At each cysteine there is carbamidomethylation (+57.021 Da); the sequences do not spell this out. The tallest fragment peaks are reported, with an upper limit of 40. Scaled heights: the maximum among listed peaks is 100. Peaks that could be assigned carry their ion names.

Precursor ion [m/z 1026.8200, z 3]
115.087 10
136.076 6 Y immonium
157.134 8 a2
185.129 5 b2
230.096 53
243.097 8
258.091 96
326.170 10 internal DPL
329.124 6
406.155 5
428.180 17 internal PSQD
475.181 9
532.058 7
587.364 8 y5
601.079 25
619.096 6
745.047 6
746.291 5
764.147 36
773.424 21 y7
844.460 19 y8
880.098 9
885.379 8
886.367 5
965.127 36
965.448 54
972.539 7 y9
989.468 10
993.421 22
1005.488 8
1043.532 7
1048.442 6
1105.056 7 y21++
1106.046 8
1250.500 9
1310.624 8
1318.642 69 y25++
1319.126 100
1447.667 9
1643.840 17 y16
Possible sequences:
  IAPCPSQDSLYSDPLDSTSAQAGEGVQRK as its M+1 isotope | 50%
  IAPCPSQ[+0.9840]DSLYSDPLDSTSAQAGEGVQRK | 40%
The 1 Da shift has two readings: isotope or deamidation.

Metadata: Biological source: Homo sapiens. Recorded for this sample: strain: HEK293T; material: cells; method: Q Exactive, data-dependent MS/MS. Enzyme used for proteolysis: trypsin. The experiment used HCD for fragmentation.